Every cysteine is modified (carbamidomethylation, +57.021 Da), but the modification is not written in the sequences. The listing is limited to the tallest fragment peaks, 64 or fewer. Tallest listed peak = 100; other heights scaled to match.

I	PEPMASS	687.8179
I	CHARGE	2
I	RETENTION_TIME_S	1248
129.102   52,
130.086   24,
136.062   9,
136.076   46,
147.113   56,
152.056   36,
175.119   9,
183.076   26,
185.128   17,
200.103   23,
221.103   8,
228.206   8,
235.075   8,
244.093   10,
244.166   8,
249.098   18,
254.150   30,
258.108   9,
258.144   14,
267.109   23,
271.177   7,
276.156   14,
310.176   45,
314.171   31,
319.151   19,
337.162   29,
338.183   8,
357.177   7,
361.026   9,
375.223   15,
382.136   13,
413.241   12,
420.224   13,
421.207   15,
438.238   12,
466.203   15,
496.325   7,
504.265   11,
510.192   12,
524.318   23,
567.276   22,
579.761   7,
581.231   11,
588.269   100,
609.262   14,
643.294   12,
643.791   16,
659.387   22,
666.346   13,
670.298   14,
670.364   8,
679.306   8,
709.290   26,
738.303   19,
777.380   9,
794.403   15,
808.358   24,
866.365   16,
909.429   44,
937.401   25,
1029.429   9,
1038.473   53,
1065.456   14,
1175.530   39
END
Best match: AQHEDQVEQYK - very strong, 99%
Elemental formula: C58H87N17O22
Backbone bonds with an ion: 9 of 10
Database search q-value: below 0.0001
Protein: Prelamin-A/C (LMNA, P02545)
Taxon: Homo sapiens
Precursor neutral mass: 1373.621 Da
Stretches of unproven order: A1-Q2
Marked peaks:
147.113,y1
310.176,y2
438.238,y3
567.276,y4
666.346,y5
794.403,y6
909.429,y7
1038.473,y8
1175.530,y9
588.269,y9++
200.103,b2
337.162,b3
466.203,b4
581.231,b5
709.290,b6
808.358,b7
937.401,b8
1065.456,b9
129.102,y1-H2O
130.086,y1-NH3
420.224,y3-H2O
421.207,y3-NH3
777.380,y6-NH3
579.761,y9-NH3++
643.294,y10-H2O++
643.791,y10-NH3++
183.076,b2-NH3
319.151,b3-H2O
679.306,precursor-NH3++
244.093,internal DQ
249.098,internal HE-H2O
258.108,internal EQ
267.109,internal HE
357.177,internal QVE
382.136,internal HED
510.192,internal QHED
136.076,imm. Y

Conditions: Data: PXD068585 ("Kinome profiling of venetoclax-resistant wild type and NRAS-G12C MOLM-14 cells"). Taxon: Homo sapiens. Recorded for this sample: strain: MOLM-14; material: cells; genotype: NRAS G12C; extract: multiplexed kinase inhibitor bead enrichment. Digestion enzyme: trypsin. Fragmentation: HCD; instrument: Q Exactive HF.